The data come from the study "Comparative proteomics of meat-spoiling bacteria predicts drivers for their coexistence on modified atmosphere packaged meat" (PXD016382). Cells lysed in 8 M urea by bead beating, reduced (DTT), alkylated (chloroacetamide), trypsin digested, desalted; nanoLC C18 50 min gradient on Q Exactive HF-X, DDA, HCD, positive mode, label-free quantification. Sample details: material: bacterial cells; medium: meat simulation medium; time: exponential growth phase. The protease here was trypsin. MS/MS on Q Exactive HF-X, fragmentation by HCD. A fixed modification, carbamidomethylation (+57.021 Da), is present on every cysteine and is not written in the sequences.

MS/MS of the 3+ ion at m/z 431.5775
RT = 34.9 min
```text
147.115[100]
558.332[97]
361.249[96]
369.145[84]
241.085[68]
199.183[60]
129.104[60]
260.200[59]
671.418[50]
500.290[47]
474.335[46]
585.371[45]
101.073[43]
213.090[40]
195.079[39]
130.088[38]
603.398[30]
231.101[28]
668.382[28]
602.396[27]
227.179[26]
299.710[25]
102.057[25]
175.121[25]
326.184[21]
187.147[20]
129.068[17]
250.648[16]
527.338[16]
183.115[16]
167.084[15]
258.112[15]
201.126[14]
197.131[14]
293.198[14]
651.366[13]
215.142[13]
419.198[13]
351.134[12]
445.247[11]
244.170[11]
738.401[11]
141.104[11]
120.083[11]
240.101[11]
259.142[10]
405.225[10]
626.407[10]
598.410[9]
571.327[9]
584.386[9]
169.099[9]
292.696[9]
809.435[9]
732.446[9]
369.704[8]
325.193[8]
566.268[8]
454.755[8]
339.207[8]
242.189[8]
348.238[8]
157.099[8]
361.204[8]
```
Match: EVGVVASPHELR - fairly high
Theoretical neutral mass: 1291.6884 Da
Precursor mass error: +17.2 ppm
Backbone bonds with an ion: 5 of 11
Assigned peaks:
```text
147.115[100] [?]
558.332[97] [?]
361.249[96] [?]
369.145[84] [?]
241.085[68] [?]
199.183[60] [?]
129.104[60] [?]
260.200[59] [?]
671.418[50] [?]
500.290[47] [?]
474.335[46] [?]
585.371[45] [?]
101.073[43] [?]
213.090[40] [?]
195.079[39] [?]
130.088[38] [?]
603.398[30] [?]
231.101[28] [?]
668.382[28] [?]
602.396[27] [?]
227.179[26] [?]
299.710[25] [?]
102.057[25] [a1+]
175.121[25] [y1+]
326.184[21] [y5++]
187.147[20] [?]
129.068[17] [?]
250.648[16] [?]
527.338[16] [?]
183.115[16] [?]
167.084[15] [?]
258.112[15] [?]
201.126[14] [a2+]
197.131[14] [?]
293.198[14] [?]
651.366[13] [y5+]
215.142[13] [?]
419.198[13] [?]
351.134[12] [?]
445.247[11] [?]
244.170[11] [?]
738.401[11] [y6+]
141.104[11] [?]
120.083[11] [?]
240.101[11] [?]
259.142[10] [?]
405.225[10] [y7++]
626.407[10] [?]
598.410[9] [?]
571.327[9] [?]
584.386[9] [?]
169.099[9] [?]
292.696[9] [?]
809.435[9] [y7+]
732.446[9] [?]
369.704[8] [y6++]
325.193[8] [?]
566.268[8] [?]
454.755[8] [y8++]
339.207[8] [?]
242.189[8] [?]
348.238[8] [?]
157.099[8] [?]
361.204[8] [?]
```